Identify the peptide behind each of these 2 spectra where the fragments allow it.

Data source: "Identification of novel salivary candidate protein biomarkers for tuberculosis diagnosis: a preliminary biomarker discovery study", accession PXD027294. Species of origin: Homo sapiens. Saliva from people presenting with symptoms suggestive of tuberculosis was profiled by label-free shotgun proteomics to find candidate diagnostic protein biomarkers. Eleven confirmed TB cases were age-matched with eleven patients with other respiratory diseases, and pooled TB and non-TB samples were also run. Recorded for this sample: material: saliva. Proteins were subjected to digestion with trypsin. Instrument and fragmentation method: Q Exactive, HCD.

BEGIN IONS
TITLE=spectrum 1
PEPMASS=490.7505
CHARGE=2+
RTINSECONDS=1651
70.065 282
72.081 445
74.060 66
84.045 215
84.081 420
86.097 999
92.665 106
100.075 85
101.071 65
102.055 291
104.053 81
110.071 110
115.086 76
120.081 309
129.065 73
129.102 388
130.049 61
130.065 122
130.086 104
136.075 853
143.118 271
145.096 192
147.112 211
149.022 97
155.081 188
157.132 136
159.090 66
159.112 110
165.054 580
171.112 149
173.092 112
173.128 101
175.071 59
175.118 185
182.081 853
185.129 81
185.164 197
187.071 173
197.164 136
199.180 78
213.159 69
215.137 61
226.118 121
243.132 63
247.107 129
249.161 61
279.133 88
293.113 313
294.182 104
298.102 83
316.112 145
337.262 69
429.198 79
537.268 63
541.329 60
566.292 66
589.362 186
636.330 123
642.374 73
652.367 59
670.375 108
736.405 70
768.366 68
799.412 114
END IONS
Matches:
- KLLEGEEY, probability 0.45
Identified fragments: 84.045: E-H2O immonium | 84.081: K-NH3 immonium | 86.097: L/I immonium | 102.055: E immonium | 136.075: Y immonium | 182.081: y1 | 293.113: y2-H2O | 298.102: internal EGE-H2O | 316.112: internal EGE | 337.262: b3-H2O | 429.198: internal LEGE | 541.329: b5 | 652.367: b6-H2O | 670.375: b6 | 799.412: b7

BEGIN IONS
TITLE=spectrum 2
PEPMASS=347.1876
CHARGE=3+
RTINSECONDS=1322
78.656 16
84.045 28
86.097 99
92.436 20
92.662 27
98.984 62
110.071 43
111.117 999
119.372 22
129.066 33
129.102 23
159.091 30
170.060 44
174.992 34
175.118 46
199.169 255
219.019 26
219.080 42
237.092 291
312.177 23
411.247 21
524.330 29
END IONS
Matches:
- QC[+57.0215]GGILVHR, probability 0.85
Formula: C43H74N16O12S
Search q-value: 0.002
Identified fragments: 84.045: Q-NH3 immonium | 86.097: L/I immonium | 110.071: H immonium | 175.118: y1 | 312.177: y2 | 411.247: y3 | 524.330: y4